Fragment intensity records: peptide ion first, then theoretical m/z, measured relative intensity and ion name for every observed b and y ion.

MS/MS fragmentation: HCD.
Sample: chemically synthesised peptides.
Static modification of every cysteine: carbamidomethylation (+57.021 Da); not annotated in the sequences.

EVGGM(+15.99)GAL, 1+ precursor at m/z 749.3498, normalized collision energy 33
132.1019 / 263 "y1";
203.1390 / 105 "y2";
229.1183 / 211 "b2";
260.1605 / 263 "y3";
343.1612 / 526 "b4";
407.1959 / 790 "y4";
464.2173 / 368 "y5";
490.1966 / 474 "b5";
521.2388 / 1000 "y6";
547.2181 / 421 "b6";
618.2552 / 842 "b7";
620.3073 / 158 "y7"

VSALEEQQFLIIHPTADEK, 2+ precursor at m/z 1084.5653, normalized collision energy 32
147.1128 / 40 "y1";
187.1077 / 40 "b2";
258.1448 / 370 "b3";
276.1554 / 170 "y2";
371.2289 / 70 "b4";
391.1823 / 70 "y3";
462.2195 / 70 "y4";
500.2715 / 100 "b5";
563.2672 / 110 "y5";
629.3141 / 80 "b6";
660.3199 / 1000 "y6";
757.3727 / 90 "b7";
797.3788 / 440 "y7";
885.4312 / 80 "b8";
899.4545 / 20 "y15²⁺";
910.4629 / 250 "y8";
955.9965 / 10 "y16²⁺";
991.5151 / 30 "y17²⁺";
1023.5469 / 240 "y9";
1032.4996 / 80 "b9";
1035.0311 / 20 "y18²⁺";
1136.6310 / 210 "y10";
1145.5837 / 70 "b10";
1258.6677 / 30 "b11";
1283.6995 / 220 "y11";
1371.7518 / 10 "b12";
1411.7579 / 80 "y12";
1508.8108 / 40 "b13";
1539.8165 / 50 "y13";
1668.8591 / 80 "y14";
1797.9017 / 40 "y15";
1892.9752 / 20 "b17"

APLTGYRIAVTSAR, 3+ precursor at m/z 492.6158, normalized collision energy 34
169.0972 / 110 "b2";
175.1190 / 60 "y1";
282.1812 / 10 "b3";
333.1881 / 10 "y3";
434.2358 / 40 "y4";
437.2669 / 10 "y8²⁺";
518.7985 / 30 "y9²⁺";
533.3042 / 30 "y5";
547.3093 / 230 "y10²⁺";
597.8331 / 1000 "y11²⁺";
604.3413 / 40 "y6";
654.3751 / 790 "y12²⁺";
702.9016 / 140 "y13²⁺";
717.4254 / 40 "y7"

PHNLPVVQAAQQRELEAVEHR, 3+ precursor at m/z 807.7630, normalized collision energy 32
175.1190 / 162 "y1";
235.1190 / 556 "b2";
312.1779 / 172 "y2";
349.1619 / 212 "b3";
462.2459 / 111 "b4";
611.3260 / 51 "y5";
658.3671 / 30 "b6";
733.3790 / 20 "y12²⁺";
740.3686 / 20 "y6";
768.8975 / 30 "y13²⁺";
832.9268 / 51 "y14²⁺";
882.4610 / 61 "y15²⁺";
885.4941 / 20 "b8";
931.9952 / 40 "y16²⁺";
980.5216 / 1000 "y17²⁺";
982.4952 / 20 "y8";
1037.0636 / 242 "y18²⁺";
1055.5557 / 10 "b19²⁺";
1094.0851 / 545 "y19²⁺";
1162.6145 / 30 "y20²⁺"

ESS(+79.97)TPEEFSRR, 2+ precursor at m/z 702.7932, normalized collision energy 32
175.1190 / 350 "y1";
347.6852 / 140 "y5²⁺";
412.2065 / 20 "y6²⁺";
418.2521 / 50 "y3";
460.7329 / 1000 "y7²⁺";
511.2567 / 770 "y8²⁺";
565.3205 / 180 "y4";
594.7559 / 60 "y9²⁺";
920.4584 / 180 "y7";
1021.5061 / 60 "y8"

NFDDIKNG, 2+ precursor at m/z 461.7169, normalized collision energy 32
190.0822 / 240 "y2";
262.1186 / 310 "b2";
318.1772 / 1000 "y3";
377.1456 / 80 "b3";
431.2613 / 450 "y4";
492.1725 / 100 "b4";
546.2882 / 400 "y5";
661.3151 / 640 "y6";
733.3515 / 30 "b6";
808.3835 / 80 "y7"

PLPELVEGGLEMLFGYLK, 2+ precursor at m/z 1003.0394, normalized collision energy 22
147.1128 / 10 "y1";
211.1441 / 30 "b2";
260.1969 / 30 "y2";
437.2395 / 30 "b4";
480.2816 / 40 "y4";
550.3235 / 60 "b5";
627.3501 / 30 "y5";
649.3920 / 90 "b6";
740.4341 / 20 "y6";
778.4345 / 90 "b7";
835.4560 / 30 "b8";
871.4746 / 50 "y7";
897.9709 / 1000 "y16²⁺";
954.5130 / 40 "y17²⁺";
1000.5172 / 40 "y8";
1005.5615 / 20 "b10";
1113.6013 / 20 "y9";
1134.6041 / 20 "b11";
1170.6228 / 50 "y10";
1227.6442 / 150 "y11";
1265.6447 / 10 "b12";
1356.6868 / 160 "y12";
1378.7286 / 20 "b13";
1455.7552 / 90 "y13";
1525.7971 / 20 "b14";
1568.8392 / 40 "y14";
1794.9347 / 50 "y16"

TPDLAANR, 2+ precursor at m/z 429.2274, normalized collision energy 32
175.1190 / 400 "y1";
199.1077 / 140 "b2";
289.1619 / 70 "y2";
314.1347 / 170 "b3";
360.1990 / 260 "y3";
378.7036 / 430 "y7²⁺";
431.2361 / 690 "y4";
544.3202 / 730 "y5";
659.3471 / 1000 "y6";
756.3999 / 190 "y7"